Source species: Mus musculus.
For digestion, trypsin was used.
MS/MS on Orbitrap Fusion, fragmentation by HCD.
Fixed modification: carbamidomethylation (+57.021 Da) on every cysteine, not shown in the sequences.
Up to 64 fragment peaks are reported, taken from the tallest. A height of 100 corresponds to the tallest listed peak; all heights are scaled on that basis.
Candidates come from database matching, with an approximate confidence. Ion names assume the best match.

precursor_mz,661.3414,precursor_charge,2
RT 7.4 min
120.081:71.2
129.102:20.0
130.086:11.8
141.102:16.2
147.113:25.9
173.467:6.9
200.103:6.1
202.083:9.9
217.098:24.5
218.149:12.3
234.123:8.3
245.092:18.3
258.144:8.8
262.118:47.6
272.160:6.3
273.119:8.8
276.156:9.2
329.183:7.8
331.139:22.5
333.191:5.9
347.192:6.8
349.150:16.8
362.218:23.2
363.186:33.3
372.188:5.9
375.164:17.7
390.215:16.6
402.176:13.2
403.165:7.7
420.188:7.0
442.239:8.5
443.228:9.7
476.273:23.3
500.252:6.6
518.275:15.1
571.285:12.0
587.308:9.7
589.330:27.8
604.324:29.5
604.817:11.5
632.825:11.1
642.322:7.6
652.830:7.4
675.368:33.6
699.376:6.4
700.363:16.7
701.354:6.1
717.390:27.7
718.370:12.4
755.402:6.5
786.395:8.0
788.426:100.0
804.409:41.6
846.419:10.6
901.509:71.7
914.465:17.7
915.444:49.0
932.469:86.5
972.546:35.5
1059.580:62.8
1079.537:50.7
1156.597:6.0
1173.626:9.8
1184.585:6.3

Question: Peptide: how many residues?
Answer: Residues: 10.

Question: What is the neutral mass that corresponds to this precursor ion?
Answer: Applying (m/z − 1.00728) × 2 yields 1320.668 Da.

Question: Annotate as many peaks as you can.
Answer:
mz,ion
147.113,y1+ +K
276.156,y2+ +E
363.186,y3+ +S
476.273,y4+ +L
604.324,y5+ +Q
675.368,y6+ +A
804.409,y7+ +E
932.469,y8+ +Q
1079.537,y9+ +F
390.215,b2+ +K(gg)F
518.275,b3+ +Q
846.419,b6+ +EAQ
129.102,y1-H2O+
130.086,y1-NH3+
258.144,y2-H2O+
587.308,y5-NH3+
329.183,y6-H2O++
786.395,y7-H2O+
914.465,y8-H2O+
915.444,y8-NH3+
362.218,a2+
652.830,precursor-NH3++
200.103,internal AQ
120.081,immonium F

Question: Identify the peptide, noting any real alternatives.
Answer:
1) K(gg)FQEAQLSEK (confidence 0.99)

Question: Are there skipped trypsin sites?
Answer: No missed sites.